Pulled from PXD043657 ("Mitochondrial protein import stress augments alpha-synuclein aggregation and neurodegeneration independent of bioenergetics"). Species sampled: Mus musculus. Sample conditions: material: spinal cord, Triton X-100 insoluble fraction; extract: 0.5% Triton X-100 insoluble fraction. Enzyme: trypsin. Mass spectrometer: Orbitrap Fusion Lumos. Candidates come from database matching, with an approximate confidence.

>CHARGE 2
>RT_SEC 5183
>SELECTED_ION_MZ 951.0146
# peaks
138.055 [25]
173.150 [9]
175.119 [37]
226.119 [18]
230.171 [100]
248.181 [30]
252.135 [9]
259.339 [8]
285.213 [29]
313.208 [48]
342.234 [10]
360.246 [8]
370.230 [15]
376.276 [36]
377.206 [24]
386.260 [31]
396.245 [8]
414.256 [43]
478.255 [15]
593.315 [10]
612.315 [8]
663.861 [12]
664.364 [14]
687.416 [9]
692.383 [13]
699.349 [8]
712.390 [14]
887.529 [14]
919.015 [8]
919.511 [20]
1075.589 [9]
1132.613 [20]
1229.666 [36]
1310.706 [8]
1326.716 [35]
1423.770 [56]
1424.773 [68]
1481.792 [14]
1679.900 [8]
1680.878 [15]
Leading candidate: [+229.1629]-M[+15.9949]TPPPGPQYGVGSVLR
P(correct): 99%
Mods: a TMT 6/10/11-plex tag on the N-terminus and oxidation on M1
Molecular formula: C82[13C]4H138N21[15N]O24S
Monoisotopic mass: 1900.0080 Da
Cleavages seen: 8 of 15
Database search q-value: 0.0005
From protein: Protein piccolo (Pclo, Q9QYX7)
Protein's organism: Mus musculus
Observed mass: 1900.015 Da
Peak assignments: 175.119 is y1, 687.416 is y7, 1075.589 is y10, 1132.613 is y11, 1229.666 is y12, 1326.716 is y13, 663.861 is y13 2+, 1423.770 is y14, 712.390 is y14 2+, 377.206 is b1, 478.255 is b2, 414.256 is b2-CH4SO, 919.015 is prec-CH4SO 2+, 252.135 is internal-PPG, 230.171 is tag ion, 664.364 is y13 2+ iso1, 1424.773 is y14 iso1